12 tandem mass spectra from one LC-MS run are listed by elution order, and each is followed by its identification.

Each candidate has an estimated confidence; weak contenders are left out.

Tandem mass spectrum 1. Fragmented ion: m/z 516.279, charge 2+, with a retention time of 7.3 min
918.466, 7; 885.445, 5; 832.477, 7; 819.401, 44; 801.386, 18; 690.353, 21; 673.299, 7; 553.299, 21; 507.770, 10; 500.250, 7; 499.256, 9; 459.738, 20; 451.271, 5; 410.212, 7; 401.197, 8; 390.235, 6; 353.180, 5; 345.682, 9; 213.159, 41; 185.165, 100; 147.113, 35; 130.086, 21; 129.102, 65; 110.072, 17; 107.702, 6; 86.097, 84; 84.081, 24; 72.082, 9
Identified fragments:
147.11,y1
390.24,y3
553.30,y4
690.35,y5
345.68,y5++
819.40,y6
918.47,y7
459.74,y7++
213.16,b2
885.45,b7
129.10,y1-H2O
130.09,y1-NH3
801.39,y6-H2O
401.20,y6-H2O++
185.17,a2
507.77,prec-NH3++
72.08,Imm-V
84.08,Imm-K-NH3
86.10,Imm-L/I
110.07,Imm-H
Assignment: IVEHYKDK
How sure: 99%
Next best: none
Modified residues: none; Theoretical neutral mass: 1030.5447 Da; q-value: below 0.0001; Observed mass: 1030.543 Da

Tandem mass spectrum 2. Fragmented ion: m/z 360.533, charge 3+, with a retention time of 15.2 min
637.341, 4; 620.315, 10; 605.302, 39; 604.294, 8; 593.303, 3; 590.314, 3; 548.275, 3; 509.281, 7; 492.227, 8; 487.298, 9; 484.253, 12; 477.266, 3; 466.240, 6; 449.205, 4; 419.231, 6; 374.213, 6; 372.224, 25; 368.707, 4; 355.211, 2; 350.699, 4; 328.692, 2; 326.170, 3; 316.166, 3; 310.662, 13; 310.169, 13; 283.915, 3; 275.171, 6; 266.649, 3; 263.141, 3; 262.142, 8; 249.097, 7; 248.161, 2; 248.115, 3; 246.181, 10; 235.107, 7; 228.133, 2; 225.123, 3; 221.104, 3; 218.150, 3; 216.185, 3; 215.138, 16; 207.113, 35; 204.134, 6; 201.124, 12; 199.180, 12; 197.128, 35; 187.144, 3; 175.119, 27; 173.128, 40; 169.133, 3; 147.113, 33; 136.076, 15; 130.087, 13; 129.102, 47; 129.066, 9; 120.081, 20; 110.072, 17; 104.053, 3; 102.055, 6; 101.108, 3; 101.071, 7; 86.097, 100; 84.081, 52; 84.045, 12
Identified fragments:
147.11,y1
204.13,y2
275.17,y3
372.22,y4
509.28,y5
637.34,y6
368.71,y7++
419.23,y8++
129.10,y1-H2O
130.09,y1-NH3
620.32,y6-NH3
310.66,y6-NH3++
225.12,b2-H2O
326.17,b3-H2O
102.06,a1
215.14,a2
466.24,int(TVQH)
84.05,Imm-E-H2O
84.08,Imm-K-NH3
86.10,Imm-L/I
101.07,Imm-Q
101.11,Imm-K
110.07,Imm-H
Assignment: EITVQHPAGK
How sure: 99%
Next best: none
Modified residues: none; Theoretical neutral mass: 1078.5771 Da; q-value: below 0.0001; Observed mass: 1078.577 Da

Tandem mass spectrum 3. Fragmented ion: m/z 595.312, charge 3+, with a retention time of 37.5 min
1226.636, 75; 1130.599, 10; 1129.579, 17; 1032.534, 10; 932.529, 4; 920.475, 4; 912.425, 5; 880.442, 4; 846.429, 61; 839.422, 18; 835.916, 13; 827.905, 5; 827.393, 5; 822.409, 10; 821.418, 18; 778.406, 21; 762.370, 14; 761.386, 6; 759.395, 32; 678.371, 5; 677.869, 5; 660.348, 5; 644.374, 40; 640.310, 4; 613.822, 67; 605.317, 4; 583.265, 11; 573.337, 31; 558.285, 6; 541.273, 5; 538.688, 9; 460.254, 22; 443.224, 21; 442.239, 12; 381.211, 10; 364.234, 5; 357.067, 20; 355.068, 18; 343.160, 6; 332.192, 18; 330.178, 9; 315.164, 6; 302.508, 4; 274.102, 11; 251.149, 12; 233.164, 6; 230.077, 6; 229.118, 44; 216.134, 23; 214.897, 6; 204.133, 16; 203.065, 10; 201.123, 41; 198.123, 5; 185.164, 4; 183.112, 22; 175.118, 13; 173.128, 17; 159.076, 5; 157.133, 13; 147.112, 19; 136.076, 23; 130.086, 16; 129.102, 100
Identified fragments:
147.11,y1
204.13,y2
332.19,y3
460.25,y4
573.34,y5
644.37,y6
759.40,y7
846.43,y8
1032.53,y10
1129.58,y11
1226.64,y12
613.82,y12++
677.87,y13++
778.41,y15++
835.92,y16++
229.12,b2
343.16,b3
558.29,b5
839.42,b8
129.10,y1-H2O
130.09,y1-NH3
442.24,y4-H2O
443.22,y4-NH3
605.32,y12-NH3++
821.42,b8-H2O
822.41,b8-NH3
920.48,b9-H2O
201.12,a2
315.16,a3
198.12,int(SK-H2O)
203.07,int(SD)
216.13,int(SK)
230.08,int(DN)
274.10,int(SDA)
330.18,int(NSK)
381.21,int(PPSV)
678.37,y13++ 13C
Assignment: LDNSKPPSVSDALQQGK
How sure: 99%
Next best: none
Modified residues: none; Theoretical neutral mass: 1782.9112 Da; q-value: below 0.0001; Observed mass: 1782.914 Da

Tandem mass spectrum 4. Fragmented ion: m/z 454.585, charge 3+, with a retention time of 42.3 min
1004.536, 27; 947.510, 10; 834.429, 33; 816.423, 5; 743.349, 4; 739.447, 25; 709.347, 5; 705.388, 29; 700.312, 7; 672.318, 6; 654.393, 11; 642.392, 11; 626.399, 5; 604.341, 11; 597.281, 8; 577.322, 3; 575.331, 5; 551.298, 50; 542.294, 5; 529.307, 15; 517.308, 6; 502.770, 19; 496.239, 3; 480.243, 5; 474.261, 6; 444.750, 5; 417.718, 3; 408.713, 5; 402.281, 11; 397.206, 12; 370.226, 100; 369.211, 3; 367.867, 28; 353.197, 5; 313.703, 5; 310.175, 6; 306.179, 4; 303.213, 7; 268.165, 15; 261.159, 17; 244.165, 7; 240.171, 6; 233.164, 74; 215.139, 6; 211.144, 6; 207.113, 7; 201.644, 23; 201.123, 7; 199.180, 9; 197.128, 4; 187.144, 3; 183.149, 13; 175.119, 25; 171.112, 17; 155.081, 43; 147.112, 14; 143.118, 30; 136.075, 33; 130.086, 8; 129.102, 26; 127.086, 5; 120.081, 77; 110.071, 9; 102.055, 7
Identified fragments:
175.12,y1
303.21,y2
402.28,y3
201.64,y3++
517.31,y4
604.34,y5
705.39,y6
353.20,y6++
834.43,y7
417.72,y7++
947.51,y8
474.26,y8++
1004.54,y9
502.77,y9++
551.30,y10++
367.87,y10+++
261.16,b2
816.42,y7-H2O
408.71,y7-H2O++
542.29,y10-H2O++
233.16,a2
127.09,int(PG-CO)
143.12,int(GI-CO)
155.08,int(PG)
171.11,int(GI)
183.15,int(IP-CO)
211.14,int(IP)
268.17,int(IPG)
397.21,int(PGIE)
102.06,Imm-E
120.08,Imm-F
Assignment: FIPGIETSDVKR
How sure: 99%
Next best: none
Modified residues: none; Theoretical neutral mass: 1360.7351 Da; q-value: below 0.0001; Observed mass: 1360.733 Da

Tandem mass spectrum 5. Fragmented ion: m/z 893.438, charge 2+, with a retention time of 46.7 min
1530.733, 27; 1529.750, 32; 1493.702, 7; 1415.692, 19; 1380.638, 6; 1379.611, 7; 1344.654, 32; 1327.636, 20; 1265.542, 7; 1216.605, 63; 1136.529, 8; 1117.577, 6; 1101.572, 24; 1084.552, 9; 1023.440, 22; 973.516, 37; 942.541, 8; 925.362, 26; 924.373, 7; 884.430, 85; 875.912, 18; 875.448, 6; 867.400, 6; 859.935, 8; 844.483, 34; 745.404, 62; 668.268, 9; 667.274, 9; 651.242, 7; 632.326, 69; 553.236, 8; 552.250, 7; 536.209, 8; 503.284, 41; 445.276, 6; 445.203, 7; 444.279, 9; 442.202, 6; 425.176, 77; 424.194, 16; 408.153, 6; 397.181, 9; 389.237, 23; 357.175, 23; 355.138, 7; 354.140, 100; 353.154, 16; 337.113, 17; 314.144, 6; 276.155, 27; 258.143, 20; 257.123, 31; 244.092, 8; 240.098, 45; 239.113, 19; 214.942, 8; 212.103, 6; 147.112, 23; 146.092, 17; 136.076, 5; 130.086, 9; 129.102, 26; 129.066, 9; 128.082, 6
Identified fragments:
147.11,y1
276.16,y2
389.24,y3
503.28,y4
632.33,y5
745.40,y6
844.48,y7
973.52,y8
1101.57,y9
1216.61,y10
1344.65,y11
1415.69,y12
1529.75,y13
257.12,b2
442.20,b4
129.10,y1-H2O
130.09,y1-NH3
258.14,y2-H2O
1084.55,y9-NH3
1327.64,y11-NH3
239.11,b2-H2O
240.10,b2-NH3
353.15,b3-H2O
354.14,b3-NH3
424.19,b4-H2O
425.18,b4-NH3
552.25,b5-H2O
553.24,b5-NH3
667.27,b6-H2O
668.27,b6-NH3
924.37,b8-H2O
925.36,b8-NH3
1023.44,b9-H2O
1136.53,b10-H2O
1379.61,b12-H2O
884.43,prec-H2O++
244.09,int(QD)
314.14,int(QNA)
357.18,int(QEV)
Assignment: QQNAQDQEVIENIEK
How sure: 99%
Next best: none
Modified residues: none; Theoretical neutral mass: 1784.8541 Da; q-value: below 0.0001; Observed mass: 1784.861 Da

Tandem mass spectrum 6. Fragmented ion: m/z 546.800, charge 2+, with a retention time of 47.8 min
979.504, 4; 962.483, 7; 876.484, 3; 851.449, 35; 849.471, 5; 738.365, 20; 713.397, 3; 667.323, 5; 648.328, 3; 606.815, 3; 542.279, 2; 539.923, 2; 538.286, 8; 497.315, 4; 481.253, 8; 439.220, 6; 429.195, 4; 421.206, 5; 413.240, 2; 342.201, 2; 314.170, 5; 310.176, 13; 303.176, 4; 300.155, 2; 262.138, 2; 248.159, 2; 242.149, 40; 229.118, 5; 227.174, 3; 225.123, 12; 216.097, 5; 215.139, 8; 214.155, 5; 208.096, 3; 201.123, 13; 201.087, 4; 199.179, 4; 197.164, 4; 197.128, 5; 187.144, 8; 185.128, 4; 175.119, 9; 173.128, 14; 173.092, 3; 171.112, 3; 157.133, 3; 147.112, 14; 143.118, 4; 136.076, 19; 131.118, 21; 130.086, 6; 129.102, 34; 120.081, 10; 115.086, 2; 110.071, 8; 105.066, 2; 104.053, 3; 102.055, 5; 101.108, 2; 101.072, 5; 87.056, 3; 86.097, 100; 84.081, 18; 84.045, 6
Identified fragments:
147.11,y1
310.18,y2
439.22,y3
538.29,y4
667.32,y5
738.37,y6
851.45,y7
979.50,y8
242.15,b2
129.10,y1-H2O
130.09,y1-NH3
421.21,y3-H2O
962.48,y8-NH3
481.25,y8-H2O++
225.12,b2-NH3
214.16,a2
157.13,int(IA-CO)
173.09,int(AE-CO)
185.13,int(IA)
201.09,int(AE)
201.12,int(EV-CO)
229.12,int(EV)
300.16,int(AEV)
314.17,int(IAE)
413.24,int(IAEV)
429.20,int(AEVE)
84.05,Imm-E-H2O
84.08,Imm-K-NH3
86.10,Imm-L/I
101.07,Imm-Q
101.11,Imm-K
102.06,Imm-E
136.08,Imm-Y
Assignment: IQIAEVEYK
How sure: 99%
Next best: none
Modified residues: none; Theoretical neutral mass: 1091.5863 Da; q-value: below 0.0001; Observed mass: 1091.585 Da

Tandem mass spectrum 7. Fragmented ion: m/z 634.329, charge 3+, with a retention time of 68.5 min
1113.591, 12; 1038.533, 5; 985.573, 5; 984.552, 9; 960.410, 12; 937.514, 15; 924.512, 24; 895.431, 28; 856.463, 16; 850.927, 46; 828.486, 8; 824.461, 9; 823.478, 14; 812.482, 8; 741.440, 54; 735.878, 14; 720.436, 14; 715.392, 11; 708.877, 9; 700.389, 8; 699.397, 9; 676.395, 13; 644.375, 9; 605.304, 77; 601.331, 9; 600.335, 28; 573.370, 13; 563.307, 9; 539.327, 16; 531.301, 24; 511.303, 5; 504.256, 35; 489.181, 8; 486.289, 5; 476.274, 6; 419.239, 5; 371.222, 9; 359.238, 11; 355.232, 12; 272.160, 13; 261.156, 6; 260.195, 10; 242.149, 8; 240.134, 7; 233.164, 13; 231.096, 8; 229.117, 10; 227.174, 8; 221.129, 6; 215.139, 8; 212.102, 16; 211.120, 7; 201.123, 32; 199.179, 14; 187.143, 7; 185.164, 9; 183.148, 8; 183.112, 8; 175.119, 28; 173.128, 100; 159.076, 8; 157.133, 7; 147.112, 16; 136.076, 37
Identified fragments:
175.12,y1
531.30,y4
741.44,y6
371.22,y6++
856.46,y7
984.55,y8
1113.59,y9
735.88,y12++
850.93,y14++
201.12,b2
183.11,b2-H2O
173.13,a2
489.18,int(TEEE)
Assignment: SLTEEEVEKDPIGWIR
How sure: 99%
Next best: none
Modified residues: none; Theoretical neutral mass: 1899.9578 Da; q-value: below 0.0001; Observed mass: 1899.965 Da
Probable second peptide in the scan: LDGNM[Oxidation]FTIALR (2+, m/z 633.83): b2 229.12, y3 359.24, y5 573.37, y6 720.44, y9 1038.53

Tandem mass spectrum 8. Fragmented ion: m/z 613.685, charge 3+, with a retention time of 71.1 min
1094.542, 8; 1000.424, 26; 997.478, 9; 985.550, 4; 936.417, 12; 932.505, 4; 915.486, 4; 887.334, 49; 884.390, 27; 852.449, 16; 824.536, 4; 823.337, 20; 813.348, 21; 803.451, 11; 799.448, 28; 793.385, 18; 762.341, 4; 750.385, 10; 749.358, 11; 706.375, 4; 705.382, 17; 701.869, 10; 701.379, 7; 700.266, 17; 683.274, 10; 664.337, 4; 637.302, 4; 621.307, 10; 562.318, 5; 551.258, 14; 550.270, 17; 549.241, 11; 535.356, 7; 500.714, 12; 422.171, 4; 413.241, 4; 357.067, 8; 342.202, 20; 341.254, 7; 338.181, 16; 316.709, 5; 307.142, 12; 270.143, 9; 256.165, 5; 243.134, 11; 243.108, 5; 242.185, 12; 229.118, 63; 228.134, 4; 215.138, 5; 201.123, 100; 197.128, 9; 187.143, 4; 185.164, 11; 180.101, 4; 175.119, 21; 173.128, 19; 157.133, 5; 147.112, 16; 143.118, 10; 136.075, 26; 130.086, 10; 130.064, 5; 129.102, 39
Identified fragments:
147.11,y1
705.38,y6
852.45,y7
1094.54,y9
701.38,y12++
799.45,y14++
242.19,b2
341.25,b3
535.36,b5
316.71,b6++
129.10,y1-H2O
130.09,y1-NH3
Assignment: LKVPPPINQFTQTLDK
How sure: 90%
Next best: none
Modified residues: none; Theoretical neutral mass: 1838.0302 Da; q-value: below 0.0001; Observed mass: 1838.033 Da

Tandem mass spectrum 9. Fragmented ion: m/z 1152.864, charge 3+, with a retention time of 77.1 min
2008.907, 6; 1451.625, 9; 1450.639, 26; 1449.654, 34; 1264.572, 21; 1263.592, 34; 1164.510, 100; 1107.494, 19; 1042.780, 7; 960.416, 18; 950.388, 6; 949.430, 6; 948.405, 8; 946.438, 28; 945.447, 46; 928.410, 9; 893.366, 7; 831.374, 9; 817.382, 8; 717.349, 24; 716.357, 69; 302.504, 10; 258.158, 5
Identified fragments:
716.36,y7
831.37,y8
960.42,y9
1107.49,y10
1164.51,y11
1263.59,y12
1449.65,y13
817.38,b7
945.45,b8
928.41,b8-NH3
Assignment: KYGAYAYQPYNSGTGTDGIWVGFEDPETAGNK
How sure: 90%
Next best: none
Modified residues: none; Theoretical neutral mass: 3455.5582 Da; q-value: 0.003; Observed mass: 3455.570 Da

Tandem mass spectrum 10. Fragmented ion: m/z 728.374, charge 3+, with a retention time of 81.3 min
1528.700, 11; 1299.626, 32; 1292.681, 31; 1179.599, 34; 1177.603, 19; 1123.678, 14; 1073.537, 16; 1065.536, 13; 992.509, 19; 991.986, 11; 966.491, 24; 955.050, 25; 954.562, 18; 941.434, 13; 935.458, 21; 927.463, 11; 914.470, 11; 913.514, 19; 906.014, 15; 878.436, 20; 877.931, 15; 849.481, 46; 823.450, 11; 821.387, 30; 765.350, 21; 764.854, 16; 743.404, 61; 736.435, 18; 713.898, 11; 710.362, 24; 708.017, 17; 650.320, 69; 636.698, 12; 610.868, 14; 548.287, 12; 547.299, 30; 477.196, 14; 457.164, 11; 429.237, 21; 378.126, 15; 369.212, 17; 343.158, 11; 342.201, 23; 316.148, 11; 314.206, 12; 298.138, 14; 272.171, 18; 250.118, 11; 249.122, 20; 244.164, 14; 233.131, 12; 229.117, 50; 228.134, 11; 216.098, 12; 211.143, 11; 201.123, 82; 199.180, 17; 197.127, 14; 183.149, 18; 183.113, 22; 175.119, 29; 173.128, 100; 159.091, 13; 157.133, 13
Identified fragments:
175.12,y1
743.40,y6
913.51,y8
1073.54,y9
1299.63,y11
650.32,y11++
1528.70,y13
764.85,y13++
821.39,y14++
877.93,y15++
935.46,y16++
991.99,y17++
201.12,b2
314.21,b3
429.24,b4
183.11,b2-H2O
173.13,a2
183.15,int(LP-CO)
211.14,int(LP)
228.13,int(IN)
229.12,int(LD)
342.20,int(ILD)
343.16,int(IND)
765.35,y13++ 13C
878.44,y15++ 13C
Assignment: SILDIINDPEC[Carbamidomethyl]GLPDDKLR
How sure: 99%
Next best: none
Modified residues: carbamidomethylation on C11; Theoretical neutral mass: 2182.0940 Da; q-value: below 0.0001; Observed mass: 2182.100 Da

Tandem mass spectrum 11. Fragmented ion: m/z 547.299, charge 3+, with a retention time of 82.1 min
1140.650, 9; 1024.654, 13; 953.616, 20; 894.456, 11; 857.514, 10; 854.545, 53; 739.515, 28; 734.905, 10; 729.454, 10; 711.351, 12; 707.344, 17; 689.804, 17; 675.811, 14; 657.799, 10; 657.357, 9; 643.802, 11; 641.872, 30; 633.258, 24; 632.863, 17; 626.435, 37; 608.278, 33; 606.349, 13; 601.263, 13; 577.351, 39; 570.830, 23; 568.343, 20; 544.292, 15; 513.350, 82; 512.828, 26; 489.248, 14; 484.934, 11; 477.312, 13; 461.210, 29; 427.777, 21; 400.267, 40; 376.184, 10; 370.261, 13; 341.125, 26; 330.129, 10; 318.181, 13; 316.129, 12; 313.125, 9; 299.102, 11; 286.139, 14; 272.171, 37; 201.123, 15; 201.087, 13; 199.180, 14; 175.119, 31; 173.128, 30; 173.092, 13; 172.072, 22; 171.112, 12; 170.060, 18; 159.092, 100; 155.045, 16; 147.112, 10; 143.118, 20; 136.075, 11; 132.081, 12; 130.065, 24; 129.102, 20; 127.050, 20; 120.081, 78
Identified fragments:
175.12,y1
272.17,y2
400.27,y3
513.35,y4
626.44,y5
739.52,y6
370.26,y6++
854.55,y7
427.78,y7++
953.62,y8
477.31,y8++
1024.65,y9
512.83,y9++
577.35,y10++
641.87,y11++
734.91,y12++
172.07,b2
568.34,y10-H2O++
632.86,y11-H2O++
155.05,b2-NH3
341.13,b3-NH3
143.12,int(AV-CO)
171.11,int(AV)
173.09,int(EA-CO)
201.09,int(EA)
286.14,int(AVD)
316.13,int(WE)
330.13,int(EEA)
159.09,Imm-W
Assignment: GNWEEAVDLILKPR
How sure: 99%
Next best: none
Modified residues: none; Theoretical neutral mass: 1638.8730 Da; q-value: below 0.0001; Observed mass: 1638.875 Da

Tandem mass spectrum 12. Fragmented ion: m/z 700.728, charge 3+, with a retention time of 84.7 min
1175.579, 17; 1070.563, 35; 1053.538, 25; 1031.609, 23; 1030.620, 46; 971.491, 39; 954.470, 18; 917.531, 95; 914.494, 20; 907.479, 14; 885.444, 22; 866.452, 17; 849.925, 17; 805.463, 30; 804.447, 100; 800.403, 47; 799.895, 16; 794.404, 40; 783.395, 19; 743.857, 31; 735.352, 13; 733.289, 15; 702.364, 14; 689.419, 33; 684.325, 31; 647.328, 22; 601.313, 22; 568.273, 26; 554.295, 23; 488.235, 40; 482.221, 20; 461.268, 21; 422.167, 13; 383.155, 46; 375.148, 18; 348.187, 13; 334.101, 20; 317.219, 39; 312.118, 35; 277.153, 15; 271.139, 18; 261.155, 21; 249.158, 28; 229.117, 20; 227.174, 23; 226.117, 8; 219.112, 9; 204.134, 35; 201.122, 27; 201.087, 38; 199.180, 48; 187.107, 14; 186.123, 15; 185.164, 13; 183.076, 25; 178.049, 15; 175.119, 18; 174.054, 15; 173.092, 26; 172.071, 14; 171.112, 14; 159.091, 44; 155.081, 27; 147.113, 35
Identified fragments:
147.11,y1
204.13,y2
317.22,y3
689.42,y7
804.45,y8
917.53,y9
1030.62,y10
277.15,b2
971.49,b10
1070.56,b11
186.12,y2-H2O
187.11,y2-NH3
954.47,b10-NH3
1053.54,b11-NH3
249.16,a2
271.14,int(VGN)
375.15,int(DSTA)
Assignment: LYNGPGVVGNVLIDSTAIIGK
How sure: 90%
Next best: none
Modified residues: none; Theoretical neutral mass: 2099.1627 Da; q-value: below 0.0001; Observed mass: 2099.162 Da

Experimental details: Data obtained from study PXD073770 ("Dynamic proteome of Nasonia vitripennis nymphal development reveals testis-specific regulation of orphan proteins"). Origin (species): Nasonia vitripennis. Digest: trypsin. Source instrument: Q Exactive HF.